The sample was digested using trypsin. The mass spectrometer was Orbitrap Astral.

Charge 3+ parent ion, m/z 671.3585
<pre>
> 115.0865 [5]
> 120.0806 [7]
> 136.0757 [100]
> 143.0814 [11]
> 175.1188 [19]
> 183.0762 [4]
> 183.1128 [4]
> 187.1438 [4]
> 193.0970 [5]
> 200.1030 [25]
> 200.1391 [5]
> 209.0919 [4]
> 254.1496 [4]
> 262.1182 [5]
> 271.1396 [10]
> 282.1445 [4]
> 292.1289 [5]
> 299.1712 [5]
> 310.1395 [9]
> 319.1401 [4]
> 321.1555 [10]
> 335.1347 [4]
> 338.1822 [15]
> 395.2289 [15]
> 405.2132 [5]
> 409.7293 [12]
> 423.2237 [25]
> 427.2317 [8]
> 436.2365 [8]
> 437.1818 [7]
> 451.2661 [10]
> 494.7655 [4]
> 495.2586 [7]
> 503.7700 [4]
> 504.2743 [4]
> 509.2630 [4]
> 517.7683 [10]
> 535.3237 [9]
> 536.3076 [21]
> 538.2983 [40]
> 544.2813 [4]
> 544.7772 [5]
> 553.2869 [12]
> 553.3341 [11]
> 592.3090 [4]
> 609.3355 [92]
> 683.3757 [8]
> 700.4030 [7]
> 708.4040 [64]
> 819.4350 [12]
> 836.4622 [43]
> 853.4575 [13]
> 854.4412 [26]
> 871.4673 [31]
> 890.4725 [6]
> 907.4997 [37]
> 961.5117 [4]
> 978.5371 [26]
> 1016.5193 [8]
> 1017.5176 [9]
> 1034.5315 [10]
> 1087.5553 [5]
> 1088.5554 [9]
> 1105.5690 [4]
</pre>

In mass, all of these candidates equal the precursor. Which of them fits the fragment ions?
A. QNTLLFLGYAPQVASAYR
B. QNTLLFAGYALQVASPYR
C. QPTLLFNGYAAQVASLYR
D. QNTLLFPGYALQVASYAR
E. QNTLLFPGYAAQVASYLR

Selected: C, QPTLLFNGYAAQVASLYR. The b and y ions that match come to 2 for A, 2 for B, 14 for C, 6 for D and 11 for E.

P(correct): 99%
Assigned peaks: internal AA-CO = 115.09 | immonium F = 120.08 | immonium Y = 136.08 | internal AA = 143.08 | y1+ = 175.12 | internal AQ = 200.10 | b2-NH3+ = 209.09 | internal FN = 262.12 | internal AAQ = 271.14 | internal GYA = 292.13 | a3+ = 299.17 | b3-NH3+ = 310.14 | internal FNG = 319.14 | y2-NH3+ = 321.16 | internal NGY = 335.13 | y2+ = 338.18 | y7-H2O++ = 409.73 | b4-NH3+ = 423.22 | y3+ = 451.27 | b5-H2O+ = 535.32 | b5-NH3+ = 536.31 | y4+ = 538.30 | b5+ = 553.33 | y5-NH3+ = 592.31 | y5+ = 609.34 | b6-NH3+ = 683.38 | b6+ = 700.40 | y6+ = 708.40 | y7-NH3+ = 819.44 | y7+ = 836.46 | b8-H2O+ = 853.46 | b8-NH3+ = 854.44 | b8+ = 871.47 | y8-NH3+ = 890.47 | y8+ = 907.50 | y9-NH3+ = 961.51 | y9+ = 978.54 | b9-H2O+ = 1016.52 | b9-H2O+ 13C = 1017.52 | b9+ = 1034.53 | b10-H2O+ = 1087.56 | b10+ = 1105.57